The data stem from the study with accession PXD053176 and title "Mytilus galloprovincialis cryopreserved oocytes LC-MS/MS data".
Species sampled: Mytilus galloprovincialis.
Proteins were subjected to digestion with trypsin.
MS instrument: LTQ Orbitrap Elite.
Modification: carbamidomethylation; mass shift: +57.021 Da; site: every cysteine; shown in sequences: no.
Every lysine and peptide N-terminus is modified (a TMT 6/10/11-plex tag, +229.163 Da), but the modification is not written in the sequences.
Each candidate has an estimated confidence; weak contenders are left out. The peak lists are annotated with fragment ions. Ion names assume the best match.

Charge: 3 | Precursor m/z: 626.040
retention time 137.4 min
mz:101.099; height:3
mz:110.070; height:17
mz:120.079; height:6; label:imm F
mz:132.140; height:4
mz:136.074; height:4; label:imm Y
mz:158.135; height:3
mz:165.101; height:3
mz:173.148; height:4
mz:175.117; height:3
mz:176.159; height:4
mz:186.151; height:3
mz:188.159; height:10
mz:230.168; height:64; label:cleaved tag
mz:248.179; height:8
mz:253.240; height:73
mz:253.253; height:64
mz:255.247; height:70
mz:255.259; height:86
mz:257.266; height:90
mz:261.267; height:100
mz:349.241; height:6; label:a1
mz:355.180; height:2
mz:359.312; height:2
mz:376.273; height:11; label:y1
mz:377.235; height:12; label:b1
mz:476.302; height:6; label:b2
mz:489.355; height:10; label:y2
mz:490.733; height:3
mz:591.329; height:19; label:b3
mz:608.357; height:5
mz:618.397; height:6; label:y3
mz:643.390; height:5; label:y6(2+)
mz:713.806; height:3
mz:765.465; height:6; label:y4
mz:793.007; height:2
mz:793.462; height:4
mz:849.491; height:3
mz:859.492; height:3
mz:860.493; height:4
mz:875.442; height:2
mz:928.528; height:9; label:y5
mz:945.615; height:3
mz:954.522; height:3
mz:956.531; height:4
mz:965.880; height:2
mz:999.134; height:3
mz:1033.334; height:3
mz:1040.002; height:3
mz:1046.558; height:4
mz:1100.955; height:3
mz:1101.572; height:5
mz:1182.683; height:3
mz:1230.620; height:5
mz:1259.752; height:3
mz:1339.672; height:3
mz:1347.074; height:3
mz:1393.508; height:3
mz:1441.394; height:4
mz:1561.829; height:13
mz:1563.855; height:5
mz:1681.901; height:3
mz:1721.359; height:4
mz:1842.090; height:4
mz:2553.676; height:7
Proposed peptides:
* FVDKYFELK [0.90]
PTMs: only the fixed ones
Backbone bonds with an ion: 8 of 8
Order taken from the database: none